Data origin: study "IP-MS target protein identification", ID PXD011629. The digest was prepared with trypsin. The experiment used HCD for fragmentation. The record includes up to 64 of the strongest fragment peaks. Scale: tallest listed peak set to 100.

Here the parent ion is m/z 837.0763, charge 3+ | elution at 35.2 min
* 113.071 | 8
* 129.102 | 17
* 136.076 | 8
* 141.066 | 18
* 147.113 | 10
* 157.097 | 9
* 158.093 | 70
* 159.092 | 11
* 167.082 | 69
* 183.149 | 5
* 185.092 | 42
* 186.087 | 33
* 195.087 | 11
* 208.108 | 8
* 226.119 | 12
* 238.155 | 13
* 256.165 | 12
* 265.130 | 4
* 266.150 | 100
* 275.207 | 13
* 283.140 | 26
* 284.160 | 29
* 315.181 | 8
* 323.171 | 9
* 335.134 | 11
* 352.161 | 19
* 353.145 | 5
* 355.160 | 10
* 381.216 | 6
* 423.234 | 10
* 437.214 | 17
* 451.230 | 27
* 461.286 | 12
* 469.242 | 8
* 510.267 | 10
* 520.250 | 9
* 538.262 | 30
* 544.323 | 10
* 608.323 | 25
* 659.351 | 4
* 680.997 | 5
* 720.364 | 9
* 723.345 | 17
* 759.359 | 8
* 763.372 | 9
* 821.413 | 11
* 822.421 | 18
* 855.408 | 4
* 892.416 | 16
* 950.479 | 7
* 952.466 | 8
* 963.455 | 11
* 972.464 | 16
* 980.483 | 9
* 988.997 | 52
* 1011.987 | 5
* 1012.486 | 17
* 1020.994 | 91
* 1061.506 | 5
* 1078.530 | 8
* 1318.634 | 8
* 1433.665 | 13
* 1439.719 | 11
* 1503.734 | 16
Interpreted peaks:
y1 +K	147.113
y2 +K	275.207
y3 +W	461.286
y4 +M(ox)	608.323
y5 +D	723.345
y6 +V	822.421
y7 +Q	950.479
y8 +Q	1078.530
y12	1503.734
y16 2+	972.464
y17 2+ +P	1020.994
b2 +NA	186.087
b3 +P	283.140
b5 +SV	469.242
y1-H2O	129.102
y4-CH4SO	544.323
y5-CH4SO	659.351
y8-NH3	1061.506
y12-CH4SO	1439.719
y16-H2O 2+	963.455
y17-CH4SO 2+	988.997
y17-H2O 2+	1011.987
y17-NH3 2+	1012.486
b3-H2O	265.130
b4-H2O	352.161
b4-NH3	353.145
b5-H2O	451.230
a2	158.093
internal PS-CO	157.097
internal PS-H2O	167.082
internal PS	185.092
internal PQ	226.119
internal PSV-H2O	266.150
internal PSV	284.160
internal WK	315.181
internal PPQ	323.171
internal PQE	355.160
internal PSVP	381.216
internal PPQN	437.214
internal PPQNT	538.262
immonium W	159.092
Candidate peptides:
* NAPSVPPQNTPQEAQQVDM(ox)WKK (high, 99%)
Modifications: oxidation on M19
Theoretical neutral mass: 2508.2067 Da
Precursor error: +0.1 ppm
Share of listed intensity explained: 80%
Cleavages seen: 13 of 21
Protein match: Cleavage stimulation factor subunit 3 (CSTF3, Q12996)
Protein positions: 233-254
Precursor neutral mass: 2508.207 Da
Order not shown by the fragments: N1-A2, S4-V5, P7-T10, P11-A14